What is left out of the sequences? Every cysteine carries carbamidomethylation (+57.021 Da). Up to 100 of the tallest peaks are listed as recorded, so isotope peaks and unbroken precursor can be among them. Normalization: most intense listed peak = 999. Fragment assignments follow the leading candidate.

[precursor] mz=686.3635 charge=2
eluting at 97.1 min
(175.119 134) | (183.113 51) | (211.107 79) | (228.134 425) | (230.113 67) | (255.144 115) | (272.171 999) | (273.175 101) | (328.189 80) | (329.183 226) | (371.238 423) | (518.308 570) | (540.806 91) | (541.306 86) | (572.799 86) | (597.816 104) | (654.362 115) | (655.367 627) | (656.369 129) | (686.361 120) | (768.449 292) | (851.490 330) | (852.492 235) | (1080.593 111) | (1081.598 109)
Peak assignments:
m/z 175.119: y1
m/z 272.171: y2
m/z 371.238: y3
m/z 518.308: y4
m/z 655.367: y5
m/z 328.189: y5++
m/z 768.449: y6
m/z 572.799: y9++
m/z 228.134: b2
m/z 329.183: b3
m/z 255.144: y2-NH3
m/z 851.490: y7-CH4SO
m/z 1080.593: y9-CH4SO
m/z 211.107: b2-NH3
m/z 654.362: p-CH4SO++
m/z 686.361: p++
m/z 230.113: int(TQ)
m/z 273.175: y2 iso1
m/z 656.369: y5 iso1
m/z 852.492: y7-CH4SO iso1
m/z 1081.598: y9-CH4SO iso1
ID: LNTQM(ox)IHFVPR, 85%; LNTQM(ox)LHFVPR, 15%
The sequence fits with Ile and with Leu.
Chemical formula: C61H98N18O16S
Calculated mass: 1370.7129 Da
Precursor mass error: -0.3 ppm
Bonds covered: 8 of 10
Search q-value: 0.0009
Measured neutral mass: 1370.712 Da

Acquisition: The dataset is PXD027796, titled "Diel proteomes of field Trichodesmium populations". Hand-picked colonies rinsed in filtered seawater, collected on 0.2 µm filters and flash frozen; SDS protein extraction, tube-gel trypsin digestion; 4 h C18 nanoLC gradient on a Q Exactive HF, MS1 m/z 380-1280, data-dependent acquisition. Sample conditions: organism: Trichodesmium; material: colonies of mixed morphology; setting: open ocean surface, subtropical Atlantic; extract: SDS protein extract, tryptic digest. enzyme=trypsin. The measurements were made on Q Exactive HF.